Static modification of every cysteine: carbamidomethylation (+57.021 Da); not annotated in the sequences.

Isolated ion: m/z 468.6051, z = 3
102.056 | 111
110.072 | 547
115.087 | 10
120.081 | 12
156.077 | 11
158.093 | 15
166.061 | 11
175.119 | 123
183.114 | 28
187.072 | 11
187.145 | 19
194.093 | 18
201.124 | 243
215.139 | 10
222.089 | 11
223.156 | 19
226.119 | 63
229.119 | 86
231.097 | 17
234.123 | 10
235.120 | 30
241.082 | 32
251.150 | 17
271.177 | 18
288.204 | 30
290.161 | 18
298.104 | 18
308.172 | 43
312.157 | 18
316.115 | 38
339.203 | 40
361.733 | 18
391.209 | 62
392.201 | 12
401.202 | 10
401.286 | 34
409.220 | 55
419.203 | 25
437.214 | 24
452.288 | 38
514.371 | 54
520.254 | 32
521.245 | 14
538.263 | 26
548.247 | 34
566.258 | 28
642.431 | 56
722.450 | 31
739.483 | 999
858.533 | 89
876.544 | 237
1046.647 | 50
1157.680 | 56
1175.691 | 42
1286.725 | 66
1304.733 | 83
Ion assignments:
imm. E: 102.056
imm. H: 110.072
y1-17: 158.093
y1: 175.119
internal-EG: 187.072
a2: 201.124
internal-LH-28: 223.156
internal-PQ: 226.119
b2: 229.119
internal-HP: 235.120
internal-LH: 251.150
y2-17: 271.177
y2: 288.204
internal-EEG-18: 298.104
internal-GLH: 308.172
internal-EEG: 316.115
internal-PQI: 339.203
y6-17^2+: 361.733
y3: 401.286
b8-17^2+: 437.214
internal-PQII: 452.288
y4: 514.371
y5: 642.431
y6-17: 722.450
y6: 739.483
y7: 876.544
y9: 1046.647
y10-18: 1157.680
y10: 1175.691
y11-18: 1286.725
y11: 1304.733
Candidate peptides:
1) VEEGLHPQIIIR (confidence 99%)
Modified residues: none | Calculated monoisotopic mass: 1402.7932 Da | Precursor error: +0.2 ppm | Explained intensity: 84% | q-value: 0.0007 | Observed mass: 1402.793 Da | Residues whose order the peaks leave open: G4-L5

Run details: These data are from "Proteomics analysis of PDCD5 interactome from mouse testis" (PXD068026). Species: Mus musculus. Sample details: material: testis; genotype: wild type; extract: PDCD5 immunoprecipitate. The proteins underwent trypsin digestion. The mass spectrometer was Q Exactive Plus. Where isotope peaks gave a fragment's charge, it was converted to its singly charged m/z.